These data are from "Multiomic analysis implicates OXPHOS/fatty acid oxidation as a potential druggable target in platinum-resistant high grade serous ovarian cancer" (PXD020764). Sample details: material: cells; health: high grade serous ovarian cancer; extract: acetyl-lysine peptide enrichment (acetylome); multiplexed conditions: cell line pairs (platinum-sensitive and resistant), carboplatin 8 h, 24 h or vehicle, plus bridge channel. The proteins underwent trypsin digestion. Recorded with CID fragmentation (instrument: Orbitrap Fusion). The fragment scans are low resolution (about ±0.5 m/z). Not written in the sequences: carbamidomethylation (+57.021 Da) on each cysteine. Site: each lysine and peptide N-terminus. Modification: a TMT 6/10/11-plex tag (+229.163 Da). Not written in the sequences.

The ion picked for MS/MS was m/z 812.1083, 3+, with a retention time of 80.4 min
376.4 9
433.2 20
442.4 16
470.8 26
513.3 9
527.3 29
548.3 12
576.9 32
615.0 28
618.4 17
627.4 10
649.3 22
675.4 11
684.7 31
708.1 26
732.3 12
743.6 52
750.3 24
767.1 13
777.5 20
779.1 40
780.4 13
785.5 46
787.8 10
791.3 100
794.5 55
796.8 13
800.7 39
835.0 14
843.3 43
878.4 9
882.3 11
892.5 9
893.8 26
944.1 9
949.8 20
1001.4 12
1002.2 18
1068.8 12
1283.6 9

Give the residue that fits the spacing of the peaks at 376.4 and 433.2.
Difference 56.8, in line with glycine (G) (residue mass 57.0).

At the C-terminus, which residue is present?
Lysine (K).

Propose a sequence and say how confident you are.
RSALQSINEWAAQTTDGK
Confidence in the match: high, 99%
Lower-ranked matches: n/a

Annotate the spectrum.
743.6  b(11)++
785.5  b(5)
843.3  b(13)++
779.1  b(12)++
527.3  b(3)-NH3
615.0  b(9)++
708.1  b(10)++
893.8  b(14)++
750.3  y(5)
649.3  y(4)
433.2  y(2)
732.3  y(5)-H2O
1001.4  b(16)++
548.3  y(3)
376.4  y(1)
944.1  b(15)++
878.4  y(6)

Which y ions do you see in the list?
y1, y2, y3, y4, y5 and y6.

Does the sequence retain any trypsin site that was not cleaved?
The missed-cleavage count is 1, with no cut after R1.

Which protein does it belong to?
Serpin H1 (SERPINH1, P50454), residues 167 to 184.

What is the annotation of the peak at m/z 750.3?
The ion at m/z 750.3 is y(5), corresponding to the last 5 residues (TTDGK), charge 1+.